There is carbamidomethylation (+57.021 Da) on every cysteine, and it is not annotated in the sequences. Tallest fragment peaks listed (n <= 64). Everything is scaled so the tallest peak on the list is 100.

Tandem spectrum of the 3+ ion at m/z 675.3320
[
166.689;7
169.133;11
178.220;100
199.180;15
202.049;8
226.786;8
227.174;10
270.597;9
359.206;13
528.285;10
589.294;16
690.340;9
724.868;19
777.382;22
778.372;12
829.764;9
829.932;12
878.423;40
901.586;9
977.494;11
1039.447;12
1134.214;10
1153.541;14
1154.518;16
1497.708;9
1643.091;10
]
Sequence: LLCGK(gg)ETMVTSTTEPSR
Posterior probability: 0.90
Modified residues: a diglycine remnant of ubiquitin on K5; Formula: C82H142N24O31S2; Calculated monoisotopic mass: 2022.9714 Da; Error: +1.4 ppm; Bond coverage: 7 of 16
Ions assigned: 878.423 [y8], 777.382 [y7], 589.294 [y5], 199.180 [a2], 359.206 [y3], 977.494 [y9], 227.174 [b2], 690.340 [y6]

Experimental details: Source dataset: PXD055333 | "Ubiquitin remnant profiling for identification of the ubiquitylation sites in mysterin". Material from Homo sapiens was analysed. The sample: strain: HEK293T; material: cells; genotype: mysterin RING finger mutant (H4014N) overexpression; extract: K-ε-GG ubiquitin remnant peptide enrichment. enzyme=trypsin. Note that the data were acquired on Orbitrap Fusion Lumos with HCD fragmentation.